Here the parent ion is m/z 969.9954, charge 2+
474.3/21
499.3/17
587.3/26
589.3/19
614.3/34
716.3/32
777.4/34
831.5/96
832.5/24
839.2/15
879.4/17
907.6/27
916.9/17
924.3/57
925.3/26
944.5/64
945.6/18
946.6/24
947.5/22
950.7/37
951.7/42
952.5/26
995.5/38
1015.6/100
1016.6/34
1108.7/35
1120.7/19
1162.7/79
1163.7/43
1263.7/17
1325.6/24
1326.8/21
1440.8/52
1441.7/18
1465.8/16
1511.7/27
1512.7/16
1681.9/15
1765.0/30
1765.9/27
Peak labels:
474.3 → y4
587.3 → y5
716.3 → y6
831.5 → y7
944.5 → y8
1015.6 → y9
1162.7 → y10
1325.6 → y11
1440.8 → y12
1511.7 → y13
1681.9 → y15
499.3 → b5
614.3 → b6
777.4 → b7
924.3 → b8
995.5 → b9
1108.7 → b10
1465.8 → b13
1765.0 → b16
832.5 → y7 iso1
925.3 → b8 iso1
945.6 → y8 iso1
1016.6 → y9 iso1
1163.7 → y10 iso1
1326.8 → y11 iso1
1441.7 → y12 iso1
1512.7 → y13 iso1
1765.9 → b16 iso1
Ranked matches:
1. [Carbamidomethyl]-ISGLADYFALDELDAIR (70%)
2. something unlisted (30%)
Measured neutral mass: 1937.976 Da

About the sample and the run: The biological source of the sample is Mycobacterium tuberculosis variant bovis BCG. Conditions of this sample: strain: BCG; material: membrane vesicles; extract: SDS-PAGE in-gel tryptic digest. Digested with trypsin. Source instrument: LTQ Orbitrap Velos Pro. Fragment masses are of low resolution, good to about 0.5 m/z.